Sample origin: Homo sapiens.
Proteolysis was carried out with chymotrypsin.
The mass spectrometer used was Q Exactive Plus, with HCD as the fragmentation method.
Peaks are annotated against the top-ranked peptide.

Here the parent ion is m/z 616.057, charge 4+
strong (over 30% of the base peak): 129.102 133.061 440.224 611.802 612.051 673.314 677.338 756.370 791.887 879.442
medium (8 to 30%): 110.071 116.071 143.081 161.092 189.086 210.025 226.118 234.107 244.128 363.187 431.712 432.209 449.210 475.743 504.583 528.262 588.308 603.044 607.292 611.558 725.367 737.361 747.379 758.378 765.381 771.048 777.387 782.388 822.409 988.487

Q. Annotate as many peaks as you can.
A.
imm. H: 110.07
y1: 133.06
a2: 161.09
b2: 189.09
internal APG: 226.12
y2: 234.11
internal DK: 244.13
y6^2: 363.19
y8-NH3^2: 431.71
b4: 432.21
y8^2: 440.22
y12^3: 449.21
y9^2: 475.74
b14^3: 504.58
b15^3: 528.26
y5: 588.31
parent-H2O^4: 611.56
parent-NH3^4: 611.80
parent-NH3^4+i: 612.05
y12^2: 673.31
b19^3: 677.34
y6: 725.37
y13^2: 737.36
b14^2: 756.37
y21^3: 758.38
y7: 782.39
b15^2: 791.89
y15^2: 822.41
y8: 879.44
b10: 988.49

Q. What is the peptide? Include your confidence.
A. STDKGESLGIKHEEAPGHRPTTN
Match confidence: 99%
Competing matches: none in contention

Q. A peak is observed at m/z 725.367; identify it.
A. m/z 725.367 is assigned as y6, that is, the last 6 residues (HRPTTN), charge 1+.

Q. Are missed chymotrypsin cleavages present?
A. 1 skipped, after L8.

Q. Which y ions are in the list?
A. y1, y2, y5, y6, y7, y8, y9, y12, y13, y15 and y21.